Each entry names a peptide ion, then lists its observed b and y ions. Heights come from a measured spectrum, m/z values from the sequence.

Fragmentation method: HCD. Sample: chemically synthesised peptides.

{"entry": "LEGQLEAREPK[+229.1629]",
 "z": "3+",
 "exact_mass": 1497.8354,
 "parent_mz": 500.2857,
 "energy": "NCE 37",
 "peaks": [[243.134,17,"b2"],[300.155,2,"b3"],[376.276,11,"y1"],[379.740,2,"y4(2+)"],[415.258,20,"y5(2+)"],[473.328,18,"y2"],[479.780,12,"y6(2+)"],[536.322,20,"y7(2+)"],[600.351,4,"y8(2+)"],[602.371,4,"y3"],[628.862,100,"y9(2+)"],[693.383,40,"y10(2+)"]]}

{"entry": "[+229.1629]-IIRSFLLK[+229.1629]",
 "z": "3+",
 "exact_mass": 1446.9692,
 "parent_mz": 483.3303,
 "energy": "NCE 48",
 "peaks": [[306.723,25,"b3(2+)"],[343.254,89,"b1"],[350.239,10,"b4(2+)"],[376.276,100,"y1"],[423.774,10,"b5(2+)"],[456.338,43,"b2"],[480.316,8,"b6(2+)"],[489.360,85,"y2"],[553.368,5,"y7(2+)"],[602.444,25,"y3"],[612.439,3,"b3"],[749.512,7,"y4"],[836.544,10,"y5"],[846.540,3,"b5"],[959.624,3,"b6"]]}

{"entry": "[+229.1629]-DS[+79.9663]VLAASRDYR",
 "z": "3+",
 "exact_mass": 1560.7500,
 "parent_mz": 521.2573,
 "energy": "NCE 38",
 "peaks": [[175.119,9,"y1"],[338.182,100,"y2"],[345.197,8,"b1"],[348.675,1,"y5(2+)"],[384.193,2,"y6(2+)"],[419.712,4,"y7(2+)"],[453.209,2,"y3"],[476.254,3,"y8(2+)"],[512.195,3,"b2"],[525.788,4,"y9(2+)"],[611.264,2,"b3"],[612.795,12,"b9(2+)"],[696.342,1,"y5"],[724.348,3,"b4"],[795.385,1,"b5"]]}

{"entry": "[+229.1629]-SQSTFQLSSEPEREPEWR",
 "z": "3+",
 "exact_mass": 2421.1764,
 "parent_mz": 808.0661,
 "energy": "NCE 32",
 "peaks": [[175.119,22,"y1"],[361.198,100,"y2"],[436.722,11,"y6(2+)"],[549.770,33,"y8(2+)"],[587.294,22,"y4"],[633.341,11,"b4"],[780.409,11,"b5"],[908.468,11,"b6"],[918.452,11,"b14(2+)"],[1031.500,56,"b16(2+)"]]}

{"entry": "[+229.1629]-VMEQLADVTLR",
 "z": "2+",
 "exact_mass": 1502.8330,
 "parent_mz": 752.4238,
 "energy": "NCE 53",
 "peaks": [[175.119,100,"y1"],[288.203,15,"y2"],[329.239,82,"b1"],[389.251,6,"y3"],[460.279,45,"b2"],[488.319,31,"y4"],[589.322,48,"b3"],[603.346,1,"y5"],[674.383,1,"y6"],[717.380,34,"b4"],[830.464,5,"b5"],[901.501,1,"b6"],[1016.528,4,"b7"]]}

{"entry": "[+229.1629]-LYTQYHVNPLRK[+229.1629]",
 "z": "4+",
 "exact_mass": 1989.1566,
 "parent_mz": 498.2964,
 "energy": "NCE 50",
 "peaks": [[343.254,100,"b1"],[371.760,6,"y4(2+)"],[376.276,29,"y1"],[428.782,6,"y5(2+)"],[478.316,29,"y6(2+)"],[506.318,60,"b2"],[546.846,4,"y7(2+)"],[607.365,24,"b3"],[692.407,1,"y9(2+)"],[735.424,25,"b4"],[742.514,4,"y4"],[856.557,4,"y5"],[898.487,8,"b5"],[955.625,2,"y6"]]}

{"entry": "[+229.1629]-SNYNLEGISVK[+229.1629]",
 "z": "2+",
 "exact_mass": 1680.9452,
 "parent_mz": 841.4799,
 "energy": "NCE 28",
 "peaks": [[317.202,20,"b1"],[376.276,100,"y1"],[431.245,29,"b2"],[475.344,22,"y2"],[562.376,70,"y3"],[594.308,22,"b3"],[708.351,40,"b4"],[732.482,83,"y5"],[821.435,46,"b5"],[861.524,60,"y6"],[950.478,70,"b6"],[974.608,18,"y7"],[1007.500,14,"b7"],[1088.651,16,"y8"],[1120.584,30,"b8"],[1207.616,27,"b9"],[1306.684,20,"b10"]]}

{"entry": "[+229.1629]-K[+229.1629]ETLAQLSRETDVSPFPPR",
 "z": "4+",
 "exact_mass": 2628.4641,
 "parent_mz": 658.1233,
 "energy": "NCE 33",
 "peaks": [[175.119,33,"y1"],[611.016,100,"b12(3+)"],[673.049,33,"b14(3+)"],[799.446,33,"y7"]]}

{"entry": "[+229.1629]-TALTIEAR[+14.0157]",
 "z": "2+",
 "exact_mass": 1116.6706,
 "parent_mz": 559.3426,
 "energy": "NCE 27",
 "peaks": [[189.135,59,"y1"],[260.172,100,"y2"],[331.218,25,"b1"],[389.214,5,"y3"],[402.255,16,"b2"],[502.298,7,"y4"],[515.339,20,"b3"],[603.346,14,"y5"],[616.387,19,"b4"],[716.430,10,"y6"],[729.471,18,"b5"],[787.467,20,"y7"],[858.513,73,"b6"],[929.551,36,"b7"]]}

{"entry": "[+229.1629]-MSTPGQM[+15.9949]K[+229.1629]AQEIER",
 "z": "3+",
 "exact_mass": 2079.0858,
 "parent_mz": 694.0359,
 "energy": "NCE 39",
 "peaks": [[175.119,100,"y1"],[304.162,8,"y2"],[361.211,36,"b1"],[417.246,28,"y3"],[448.243,32,"b2"],[546.288,8,"y4"],[549.290,61,"b3"],[551.825,19,"y7(2+)"],[625.342,3,"y8(2+)"],[668.362,9,"b8(2+)"],[674.347,10,"y5"],[689.372,19,"y9(2+)"],[703.365,11,"b5"],[703.880,3,"b9(2+)"],[745.384,19,"y6"],[766.409,6,"y11(2+)"],[831.423,12,"b6"],[832.431,11,"b11(2+)"],[860.448,3,"y13(2+)"],[888.973,4,"b12(2+)"]]}

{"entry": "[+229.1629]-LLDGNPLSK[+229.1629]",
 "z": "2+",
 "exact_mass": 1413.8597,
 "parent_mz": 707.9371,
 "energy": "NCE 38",
 "peaks": [[343.254,71,"b1"],[376.276,34,"y1"],[456.338,34,"b2"],[463.308,46,"y2"],[571.365,100,"b3"],[576.392,6,"y3"],[628.387,17,"b4"],[673.445,94,"y4"],[742.430,71,"b5"],[787.488,11,"y5"],[839.482,9,"b6"],[844.509,63,"y6"],[952.567,11,"b7"],[959.536,23,"y7"],[1039.599,9,"b8"],[1072.620,26,"y8"]]}

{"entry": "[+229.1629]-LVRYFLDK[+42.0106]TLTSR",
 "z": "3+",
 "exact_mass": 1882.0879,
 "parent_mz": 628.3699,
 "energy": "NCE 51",
 "peaks": [[175.119,73,"y1"],[262.151,23,"y2"],[299.716,29,"b3(2+)"],[343.254,100,"b1"],[363.199,17,"y3"],[374.222,2,"y6(2+)"],[381.247,6,"b4(2+)"],[442.323,44,"b2"],[454.781,10,"b5(2+)"],[476.283,16,"y4"],[511.323,5,"b6(2+)"],[568.837,67,"b7(2+)"],[598.424,4,"b3"],[653.890,5,"b8(2+)"],[704.414,4,"b9(2+)"],[747.436,25,"y6"],[862.463,9,"y7"],[908.556,6,"b5"],[975.547,4,"y8"],[1122.615,3,"y9"],[1136.667,9,"b7"],[1285.679,2,"y10"]]}

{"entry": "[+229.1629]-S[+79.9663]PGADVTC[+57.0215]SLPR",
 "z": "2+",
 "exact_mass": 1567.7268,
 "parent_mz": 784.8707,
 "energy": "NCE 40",
 "peaks": [[175.119,50,"y1"],[272.172,89,"y2"],[385.256,19,"y3"],[397.169,77,"b1"],[472.288,25,"y4"],[538.264,3,"y10(2+)"],[551.243,15,"b3"],[622.280,8,"b4"],[632.318,17,"y5"],[733.366,29,"y6"],[737.307,30,"b5"],[832.435,99,"y7"],[836.375,8,"b6"],[947.461,16,"y8"],[1018.499,15,"y9"],[1075.520,27,"y10"],[1172.573,100,"y11"]]}

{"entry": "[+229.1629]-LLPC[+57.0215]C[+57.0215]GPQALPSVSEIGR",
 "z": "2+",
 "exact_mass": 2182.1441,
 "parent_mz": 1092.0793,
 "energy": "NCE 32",
 "peaks": [[175.119,5,"y1"],[232.140,5,"y2"],[343.254,67,"b1"],[345.224,10,"y3"],[456.338,100,"b2"],[561.299,8,"y5"],[713.422,5,"b4"],[844.452,33,"y8"],[864.414,13,"y16(2+)"],[873.452,5,"b5"],[920.956,8,"y17(2+)"],[930.474,5,"b6"],[957.536,8,"y9"],[1028.573,5,"y10"],[1155.585,3,"b8"],[1226.622,5,"b9"],[1253.685,5,"y12"],[1310.706,5,"y13"],[1339.706,10,"b10"],[1727.820,10,"y16"]]}